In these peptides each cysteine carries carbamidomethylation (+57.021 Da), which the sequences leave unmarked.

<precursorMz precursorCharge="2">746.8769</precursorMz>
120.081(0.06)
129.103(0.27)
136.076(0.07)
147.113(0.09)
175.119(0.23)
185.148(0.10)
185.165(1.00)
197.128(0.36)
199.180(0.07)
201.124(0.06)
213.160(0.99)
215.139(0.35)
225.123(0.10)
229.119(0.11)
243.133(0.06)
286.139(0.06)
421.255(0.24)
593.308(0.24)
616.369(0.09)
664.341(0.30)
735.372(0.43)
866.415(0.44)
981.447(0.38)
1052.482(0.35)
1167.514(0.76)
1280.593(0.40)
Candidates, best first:
1. VLIDADMAAGDFVR (confidence 99%)
Modified residues: none; Precursor error: +0.1 ppm; Explained intensity: 79%; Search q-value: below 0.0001; Observed mass: 1491.739 Da; Stretches of unproven order: V1-L2, G10-D11, F12-V13
Matched peaks: a2 (185.165), b2 (213.160), y11 (1167.514), y8 (866.415), y7 (735.372), y12 (1280.593), y9 (981.447), y10 (1052.482), y6 (664.341), y3 (421.255), y5 (593.308), y1 (175.119), ID internal (229.119), Imm-F (120.081), ID-CO internal (201.124)

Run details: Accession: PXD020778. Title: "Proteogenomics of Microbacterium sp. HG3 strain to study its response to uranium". The origin of the sample is Microbacterium sp. The sample: strain: HG3. Proteolysis was carried out with trypsin. The spectra were recorded on Q Exactive HF.